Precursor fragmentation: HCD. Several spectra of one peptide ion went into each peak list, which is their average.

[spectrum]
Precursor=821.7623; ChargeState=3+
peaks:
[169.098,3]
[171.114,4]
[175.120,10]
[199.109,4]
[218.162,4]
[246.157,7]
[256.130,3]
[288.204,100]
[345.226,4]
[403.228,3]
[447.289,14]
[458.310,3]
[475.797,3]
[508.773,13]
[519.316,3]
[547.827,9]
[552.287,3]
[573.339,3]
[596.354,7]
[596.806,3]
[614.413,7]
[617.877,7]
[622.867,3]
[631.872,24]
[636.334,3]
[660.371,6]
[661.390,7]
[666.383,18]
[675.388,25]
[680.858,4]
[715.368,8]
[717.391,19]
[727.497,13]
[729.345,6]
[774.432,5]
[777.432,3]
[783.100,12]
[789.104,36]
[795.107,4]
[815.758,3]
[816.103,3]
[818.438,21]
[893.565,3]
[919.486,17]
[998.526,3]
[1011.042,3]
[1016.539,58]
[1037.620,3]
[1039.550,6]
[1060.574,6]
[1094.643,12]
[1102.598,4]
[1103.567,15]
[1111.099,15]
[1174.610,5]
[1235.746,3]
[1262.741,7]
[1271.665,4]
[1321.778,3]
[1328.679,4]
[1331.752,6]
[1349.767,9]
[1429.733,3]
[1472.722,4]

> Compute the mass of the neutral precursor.
2462.265 Da; that is (m/z − 1.00728) times 3.

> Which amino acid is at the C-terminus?
Residue: arginine (R).

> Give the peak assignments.
y1 +R at 175.12; y2 +I at 288.20; y3 +D at 403.23; y5 +AV at 573.34; y6 +S at 660.37; y7 +G at 717.39; y8 +T at 818.44; y9 +T at 919.49; y10 +P at 1016.54; y10++ at 508.77; y11 +S at 1103.57; y11++ at 552.29; y12 +A at 1174.61; y13 +P at 1271.67; y13++ at 636.33; y14 +G at 1328.68; y16 +GS at 1472.72; b1 +[iTRAQ4plex]-T at 246.16; b2 +V at 345.23; b3 +I at 458.31; b4 +R at 614.41; b5 +L at 727.50; b12++ at 680.86; y10-H2O at 998.53; y21-H3PO4++ at 1011.04; y22-H3PO4++ at 1060.57; b7-H3PO4 at 893.57; b7-H3PO4++ at 447.29; b8-H3PO4++ at 475.80; b9-H3PO4 at 1037.62; b9-H3PO4++ at 519.32; b10-H3PO4 at 1094.64; b10-H3PO4++ at 547.83; b11-H3PO4++ at 596.35; b12-H3PO4 at 1262.74; b12-H3PO4++ at 631.87; b13-H3PO4 at 1349.77; b13-H2O at 1429.73; b13-H3PO4++ at 675.39; b13-H2O++ at 715.37; b15-H3PO4++ at 774.43; b21-H3PO4++ at 1039.55; a1 at 218.16; parent-H3PO4+++ at 789.10; parent-H2O+++ at 815.76; int PA at 169.10; int AV at 171.11; int PT at 199.11; int PAS at 256.13; parent-H2O+++ iso1 at 816.10

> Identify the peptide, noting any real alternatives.
[iTRAQ4plex]-TVIRLPS[Phospho]GSGPASPTTGSAVDIR [firm, 98%]

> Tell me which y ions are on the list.
y1, y2, y3, y5, y6, y7, y8, y9, y10, y11, y12, y13, y14 and y16.

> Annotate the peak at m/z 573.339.
The peak at m/z 573.339 comes from y5, that is, the last 5 residues (AVDIR), charge 1+.

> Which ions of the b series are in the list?
b1, b2, b3, b4, b5 and b12.